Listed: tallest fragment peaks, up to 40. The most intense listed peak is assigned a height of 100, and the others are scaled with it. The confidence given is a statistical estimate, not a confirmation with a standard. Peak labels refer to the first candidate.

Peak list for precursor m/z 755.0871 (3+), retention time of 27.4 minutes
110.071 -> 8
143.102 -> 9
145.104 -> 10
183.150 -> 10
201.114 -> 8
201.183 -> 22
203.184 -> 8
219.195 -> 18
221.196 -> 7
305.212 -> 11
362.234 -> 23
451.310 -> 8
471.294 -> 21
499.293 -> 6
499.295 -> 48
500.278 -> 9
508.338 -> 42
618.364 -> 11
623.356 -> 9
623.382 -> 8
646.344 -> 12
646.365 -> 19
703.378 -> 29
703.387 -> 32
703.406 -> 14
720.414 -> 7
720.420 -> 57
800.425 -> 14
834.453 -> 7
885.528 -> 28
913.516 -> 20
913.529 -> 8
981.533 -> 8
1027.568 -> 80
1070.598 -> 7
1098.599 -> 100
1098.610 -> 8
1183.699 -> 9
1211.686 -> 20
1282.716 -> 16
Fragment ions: 451.310: y1, 508.338: y2, 623.356: y3, 720.420: y4, 834.453: y5, 981.533: y6, 362.234: b1, 499.293: b2, 646.365: b3, 703.387: b4, 800.425: b5, 913.516: b6, 1027.568: b7, 1098.599: b8, 1211.686: b9, 1282.716: b10, 471.294: a2, 618.364: a3, 885.528: a6, 1070.598: a8, 110.071: Imm-H, 305.212: cleaved tag
Proposed peptide: (itraq8)-GHFGPINALAFNPDGK(itraq8) 99%
Modified residues: an iTRAQ 8-plex tag on the N-terminus and an iTRAQ 8-plex tag on K16
Calculated mass: 2262.2371 Da
Matched intensity: 69%
Backbone bonds with an ion: 15 of 15
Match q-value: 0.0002
Protein match: Eukaryotic translation initiation factor 3 subunit I (Ahy_B03g061977, A0A444ZSN4)
Species: Arachis hypogaea

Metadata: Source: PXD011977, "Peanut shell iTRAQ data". Sample origin: Arachis hypogaea. Sample conditions: run type: fraction series; material: shell; extract: high-pH reversed-phase peptide fraction; itraq channels: mixed treatment conditions. Protein cleavage by trypsin. Acquisition instrument: TripleTOF 5600.